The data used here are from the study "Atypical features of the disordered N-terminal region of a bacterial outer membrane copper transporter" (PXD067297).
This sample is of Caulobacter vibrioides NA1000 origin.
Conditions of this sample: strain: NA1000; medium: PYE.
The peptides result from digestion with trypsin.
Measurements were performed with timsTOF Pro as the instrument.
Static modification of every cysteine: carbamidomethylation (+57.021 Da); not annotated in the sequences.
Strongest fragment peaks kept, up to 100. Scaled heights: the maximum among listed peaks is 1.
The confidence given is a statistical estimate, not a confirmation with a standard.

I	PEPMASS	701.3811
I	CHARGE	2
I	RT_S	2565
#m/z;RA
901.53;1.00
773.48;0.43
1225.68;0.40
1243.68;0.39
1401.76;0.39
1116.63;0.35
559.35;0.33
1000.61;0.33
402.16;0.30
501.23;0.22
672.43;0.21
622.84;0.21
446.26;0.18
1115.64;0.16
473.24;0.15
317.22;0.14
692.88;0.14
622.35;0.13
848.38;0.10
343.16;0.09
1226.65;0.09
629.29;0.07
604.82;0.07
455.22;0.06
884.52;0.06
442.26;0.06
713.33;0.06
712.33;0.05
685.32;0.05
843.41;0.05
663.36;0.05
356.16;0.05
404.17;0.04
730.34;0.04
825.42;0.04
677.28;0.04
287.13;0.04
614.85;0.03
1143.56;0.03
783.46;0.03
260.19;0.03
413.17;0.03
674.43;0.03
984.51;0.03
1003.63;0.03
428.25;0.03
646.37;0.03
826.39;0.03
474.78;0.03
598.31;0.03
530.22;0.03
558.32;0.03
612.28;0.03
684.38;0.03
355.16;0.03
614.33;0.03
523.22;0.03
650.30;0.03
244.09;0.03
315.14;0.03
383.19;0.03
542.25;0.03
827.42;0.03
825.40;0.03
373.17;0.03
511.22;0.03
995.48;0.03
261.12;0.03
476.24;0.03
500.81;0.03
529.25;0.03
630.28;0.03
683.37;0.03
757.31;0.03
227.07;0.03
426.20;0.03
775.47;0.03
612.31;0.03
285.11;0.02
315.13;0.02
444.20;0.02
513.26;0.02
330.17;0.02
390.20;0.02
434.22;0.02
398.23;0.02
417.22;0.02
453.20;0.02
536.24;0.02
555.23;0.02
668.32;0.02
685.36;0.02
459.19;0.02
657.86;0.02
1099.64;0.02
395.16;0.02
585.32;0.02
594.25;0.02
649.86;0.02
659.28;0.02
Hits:
1. SAQDVQTIIEGLK	firm
PTMs: none; Monoisotopic mass: 1400.7511 Da; Error: -2.5 ppm; Intensity explained: 69%; Cleavages seen: 11 of 12; Measured neutral mass: 1400.748 Da
Interpreted peaks: 260.19 -> y2 | 317.22 -> y3 | 446.26 -> y4 | 559.35 -> y5 | 672.43 -> y6 | 773.48 -> y7 | 901.53 -> y8 | 1000.61 -> y9 | 500.81 -> y9^2 | 1115.64 -> y10 | 558.32 -> y10^2 | 1243.68 -> y11 | 622.35 -> y11^2 | 657.86 -> y12^2 | 287.13 -> b3 | 402.16 -> b4 | 501.23 -> b5 | 629.29 -> b6 | 730.34 -> b7 | 843.41 -> b8 | 428.25 -> y4-H2O | 884.52 -> y8-NH3 | 442.26 -> y8-H2O^2 | 1225.68 -> y11-H2O | 1226.65 -> y11-NH3 | 712.33 -> b7-H2O | 825.40 -> b8-H2O | 826.39 -> b8-NH3 | 473.24 -> a5 | 692.88 -> precursor-NH3^2 | 1401.76 -> precursor | 244.09 -> int(QD) | 343.16 -> int(QDV)